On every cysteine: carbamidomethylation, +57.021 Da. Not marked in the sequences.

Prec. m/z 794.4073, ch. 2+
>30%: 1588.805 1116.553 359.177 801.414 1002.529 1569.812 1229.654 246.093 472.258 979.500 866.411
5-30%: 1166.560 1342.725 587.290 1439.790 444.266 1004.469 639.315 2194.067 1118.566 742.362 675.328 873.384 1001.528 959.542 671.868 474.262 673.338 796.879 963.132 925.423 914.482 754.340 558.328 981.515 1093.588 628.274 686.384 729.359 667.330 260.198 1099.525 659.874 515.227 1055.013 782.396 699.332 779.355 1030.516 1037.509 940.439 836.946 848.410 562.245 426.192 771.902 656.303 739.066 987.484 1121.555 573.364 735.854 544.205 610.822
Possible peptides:
1. MNLLDSIDQSNLPK, probability 0.99
Modifications: none
Monoisotopic mass: 1586.7974 Da
Mass error: +1.7 ppm
Explained intensity: 39%
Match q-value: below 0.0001
Residues the ladder does not order: M1-N2, S10-K14
Peaks accounted for: 246.093 [b2], 359.177 [b3], 444.266 [a4], 472.258 [b4], 558.328 [y5], 587.290 [b5], 656.303 [b6-H2O], 671.868 [y12^2], 686.384 [y6], 801.414 [y7], 914.482 [y8], 1001.528 [y9], 1099.525 [b10-H2O], 1116.553 [y10], 1229.654 [y11], 1342.725 [y12]

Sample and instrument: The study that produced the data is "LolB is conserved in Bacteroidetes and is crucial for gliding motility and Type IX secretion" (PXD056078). Species: Flavobacterium johnsoniae. Digestion enzyme: trypsin. These spectra were measured on timsTOF Pro.